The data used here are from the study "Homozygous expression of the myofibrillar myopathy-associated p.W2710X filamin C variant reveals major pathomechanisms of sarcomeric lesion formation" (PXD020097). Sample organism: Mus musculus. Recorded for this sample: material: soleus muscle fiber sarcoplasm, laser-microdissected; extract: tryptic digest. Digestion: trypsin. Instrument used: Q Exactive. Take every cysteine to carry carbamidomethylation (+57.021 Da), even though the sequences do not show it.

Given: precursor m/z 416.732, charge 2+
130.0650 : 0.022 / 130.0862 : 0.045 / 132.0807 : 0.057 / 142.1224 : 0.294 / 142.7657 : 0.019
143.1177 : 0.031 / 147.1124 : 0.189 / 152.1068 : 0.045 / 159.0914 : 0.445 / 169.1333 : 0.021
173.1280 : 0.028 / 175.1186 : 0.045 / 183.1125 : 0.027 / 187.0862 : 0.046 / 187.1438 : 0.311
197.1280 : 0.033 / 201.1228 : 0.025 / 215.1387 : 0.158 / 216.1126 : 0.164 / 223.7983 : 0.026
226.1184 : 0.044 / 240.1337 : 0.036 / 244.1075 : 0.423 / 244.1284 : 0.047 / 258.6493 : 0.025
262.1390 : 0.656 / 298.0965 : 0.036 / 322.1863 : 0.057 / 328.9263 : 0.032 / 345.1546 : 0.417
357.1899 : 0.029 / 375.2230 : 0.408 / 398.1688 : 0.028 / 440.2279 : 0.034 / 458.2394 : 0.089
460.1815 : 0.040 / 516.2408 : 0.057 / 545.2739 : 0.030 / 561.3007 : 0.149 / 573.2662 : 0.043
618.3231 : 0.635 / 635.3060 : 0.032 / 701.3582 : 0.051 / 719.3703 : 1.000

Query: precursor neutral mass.
831.449 Da, the result of (m/z minus 1.00728) times 2.

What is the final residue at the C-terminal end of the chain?
Lysine, K.

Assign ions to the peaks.
147.1124 y1 +K, 262.1390 y2 +D, 375.2230 y3 +L, 561.3007 y4 +W, 618.3231 y5 +G, 719.3703 y6 +T, 215.1387 b2 +IT, 458.2394 b4 +GW, 130.0862 y1-17, 244.1284 y2-18, 701.3582 y6-18, 197.1280 b2-18, 440.2279 b4-18, 187.1438 a2, 216.1126 int. GW-28, 244.1075 int. GW, 345.1546 int. TGW, 357.1899 int. GWL, 159.0914 immonium W

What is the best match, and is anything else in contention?
ITGWLDK [99%]

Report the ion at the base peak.
You are looking at y6 at m/z 719.3703, which corresponds to the last 6 residues (TGWLDK), charge 1+.

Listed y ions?
y1, y2, y3, y4, y5 and y6.

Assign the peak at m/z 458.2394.
The annotation at m/z 458.2394 is b4, which stands for the first 4 residues (ITGW), charge 1+.